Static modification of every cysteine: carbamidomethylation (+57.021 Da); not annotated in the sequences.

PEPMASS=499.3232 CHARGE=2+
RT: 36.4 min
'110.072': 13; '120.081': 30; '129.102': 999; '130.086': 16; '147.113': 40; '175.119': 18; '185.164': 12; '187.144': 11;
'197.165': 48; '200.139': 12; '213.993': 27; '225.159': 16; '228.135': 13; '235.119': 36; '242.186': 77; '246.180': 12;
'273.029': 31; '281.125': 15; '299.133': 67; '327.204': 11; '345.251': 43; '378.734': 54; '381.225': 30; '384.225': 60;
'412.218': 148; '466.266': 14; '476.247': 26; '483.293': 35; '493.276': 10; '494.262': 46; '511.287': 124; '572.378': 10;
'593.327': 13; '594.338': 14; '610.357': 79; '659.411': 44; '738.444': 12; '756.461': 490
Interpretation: LKPSNIVVK
Confidence: confident, 99%
PTMs: none; Elemental formula: C46H84N12O12; Error: -1.3 ppm; Explained intensity: 82%; Bond coverage: 6 of 8; Neutral mass: 996.632 Da
Annotated peaks: 147.11 (y1), 246.18 (y2), 345.25 (y3), 572.38 (y5), 659.41 (y6), 756.46 (y7), 378.73 (y7++), 242.19 (b2), 327.20 (b6++), 129.10 (y1-H2O), 130.09 (y1-NH3), 738.44 (y7-H2O), 225.16 (b2-NH3), 281.13 (internal PSN-H2O), 299.13 (internal PSN), 412.22 (internal PSNI), 511.29 (internal PSNIV), 610.36 (internal PSNIVV)

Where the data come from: Organism: Homo sapiens. Which fragmentation method? HCD.